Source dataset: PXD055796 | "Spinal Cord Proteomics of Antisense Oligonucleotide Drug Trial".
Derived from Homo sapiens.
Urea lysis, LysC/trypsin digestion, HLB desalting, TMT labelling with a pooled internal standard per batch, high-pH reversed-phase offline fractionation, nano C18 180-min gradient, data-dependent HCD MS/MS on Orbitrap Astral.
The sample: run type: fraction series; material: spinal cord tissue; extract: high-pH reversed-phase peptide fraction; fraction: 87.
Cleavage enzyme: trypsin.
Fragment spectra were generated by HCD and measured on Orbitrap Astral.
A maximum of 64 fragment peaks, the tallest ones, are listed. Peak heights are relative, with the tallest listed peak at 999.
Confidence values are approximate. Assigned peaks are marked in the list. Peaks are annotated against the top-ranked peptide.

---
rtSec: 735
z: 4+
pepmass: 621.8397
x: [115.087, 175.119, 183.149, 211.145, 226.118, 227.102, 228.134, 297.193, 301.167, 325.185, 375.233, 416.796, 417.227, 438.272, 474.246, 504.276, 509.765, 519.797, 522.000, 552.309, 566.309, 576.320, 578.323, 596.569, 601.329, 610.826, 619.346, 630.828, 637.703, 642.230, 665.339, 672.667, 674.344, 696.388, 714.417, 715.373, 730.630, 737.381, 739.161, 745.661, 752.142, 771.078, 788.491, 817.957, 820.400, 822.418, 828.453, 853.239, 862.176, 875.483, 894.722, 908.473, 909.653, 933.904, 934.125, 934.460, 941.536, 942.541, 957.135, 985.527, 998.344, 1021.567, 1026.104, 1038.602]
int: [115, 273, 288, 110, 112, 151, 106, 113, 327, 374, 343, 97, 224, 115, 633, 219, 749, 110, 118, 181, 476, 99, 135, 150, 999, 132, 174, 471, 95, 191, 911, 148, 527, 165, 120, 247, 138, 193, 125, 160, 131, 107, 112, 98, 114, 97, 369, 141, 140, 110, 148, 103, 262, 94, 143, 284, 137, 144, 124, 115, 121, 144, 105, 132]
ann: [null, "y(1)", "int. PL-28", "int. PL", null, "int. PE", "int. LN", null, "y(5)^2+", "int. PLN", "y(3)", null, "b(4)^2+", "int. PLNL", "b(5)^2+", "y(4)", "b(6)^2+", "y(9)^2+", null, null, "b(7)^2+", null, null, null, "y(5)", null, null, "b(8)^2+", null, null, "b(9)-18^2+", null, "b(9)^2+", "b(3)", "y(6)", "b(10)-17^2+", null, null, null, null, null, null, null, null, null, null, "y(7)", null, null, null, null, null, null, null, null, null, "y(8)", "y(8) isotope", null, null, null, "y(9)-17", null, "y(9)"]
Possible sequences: {"(tmtpro)-YLDHNALESVPLNLPESLR": "99%"}
Mods: a TMTpro tag on the N-terminus; Mass error: -1.9 ppm; Explained intensity: 64%; Protein match: Mimecan (OGN, P20774); Peptide ends: one end was not made by the enzyme; Order not shown by the fragments: Y1-D3, S17-L18